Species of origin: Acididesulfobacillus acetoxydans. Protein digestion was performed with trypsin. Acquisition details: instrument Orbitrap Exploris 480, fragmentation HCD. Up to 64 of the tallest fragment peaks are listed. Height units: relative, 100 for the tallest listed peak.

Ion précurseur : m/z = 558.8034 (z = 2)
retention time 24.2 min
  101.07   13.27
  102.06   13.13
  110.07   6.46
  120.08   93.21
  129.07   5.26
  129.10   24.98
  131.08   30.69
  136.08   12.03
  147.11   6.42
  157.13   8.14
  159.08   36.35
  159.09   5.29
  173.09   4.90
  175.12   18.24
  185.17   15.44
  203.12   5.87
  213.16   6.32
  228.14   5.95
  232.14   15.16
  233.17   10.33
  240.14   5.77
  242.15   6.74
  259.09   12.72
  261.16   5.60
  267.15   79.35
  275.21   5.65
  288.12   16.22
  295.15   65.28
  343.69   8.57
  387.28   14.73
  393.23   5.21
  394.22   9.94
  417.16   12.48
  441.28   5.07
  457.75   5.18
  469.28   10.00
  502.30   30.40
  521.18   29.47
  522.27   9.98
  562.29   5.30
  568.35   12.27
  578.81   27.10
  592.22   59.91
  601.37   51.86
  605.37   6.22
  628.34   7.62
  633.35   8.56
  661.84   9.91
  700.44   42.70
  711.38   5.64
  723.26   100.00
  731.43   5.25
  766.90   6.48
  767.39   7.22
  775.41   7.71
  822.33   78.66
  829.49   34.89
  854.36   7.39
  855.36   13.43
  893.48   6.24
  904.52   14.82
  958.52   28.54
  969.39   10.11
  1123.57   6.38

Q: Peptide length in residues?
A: 10 residues in total.

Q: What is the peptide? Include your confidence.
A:
- SAEEVVDVLR [99%]

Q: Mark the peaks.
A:
y1 +R 175.12
y3 +VL 387.28
y4 +D 502.30
y5 +V 601.37
y6 +V 700.44
y7 +E 829.49
y8 +E 958.52
b2 +SA 159.08
b3 +E 288.12
b4 +E 417.16
a2 131.08
imm. E 102.06
Likely interfering peptide: LAGGVAVIQVGAATETEMKEKK (4+), giving y1 147.11, b3 242.15, y2 275.21, b6 469.28, b7 568.35, y7 893.48, y9 1123.57